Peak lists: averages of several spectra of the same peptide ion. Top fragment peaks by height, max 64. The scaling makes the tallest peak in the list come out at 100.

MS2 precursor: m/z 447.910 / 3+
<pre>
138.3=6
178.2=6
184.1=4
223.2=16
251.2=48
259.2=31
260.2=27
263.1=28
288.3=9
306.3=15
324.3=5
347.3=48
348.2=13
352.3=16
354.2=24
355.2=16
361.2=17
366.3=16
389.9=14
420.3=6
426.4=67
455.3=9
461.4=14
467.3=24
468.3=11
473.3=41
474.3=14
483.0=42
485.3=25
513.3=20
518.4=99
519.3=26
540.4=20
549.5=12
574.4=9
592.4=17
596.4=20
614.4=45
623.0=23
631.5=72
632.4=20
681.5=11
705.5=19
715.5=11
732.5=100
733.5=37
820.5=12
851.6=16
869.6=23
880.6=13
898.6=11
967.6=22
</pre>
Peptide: PFDLHTIGNSIK (prob. 0.99)
Mods: none
Chemical formula: C61H96N16O18
Order not shown by the fragments: D3-L4, S10-K12
Assignments: {"347.3": "y3", "426.4": "y8-18^2", "455.3": "b4-18", "461.4": "y4", "473.3": "b4", "474.3": "b4 M+1", "483.0": "y9-18^2", "518.4": "y5", "519.3": "y5 M+1", "540.4": "y10-18^2", "549.5": "y10^2", "592.4": "b5-18", "623.0": "y11^2", "631.5": "y6", "632.4": "y6 M+1", "732.5": "y7", "733.5": "y7 M+1", "851.6": "y8-18", "869.6": "y8"}

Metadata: Source species: Zea mays. Which fragmentation method? HCD. Fragments were measured at unit resolution, so match them within 0.5 m/z.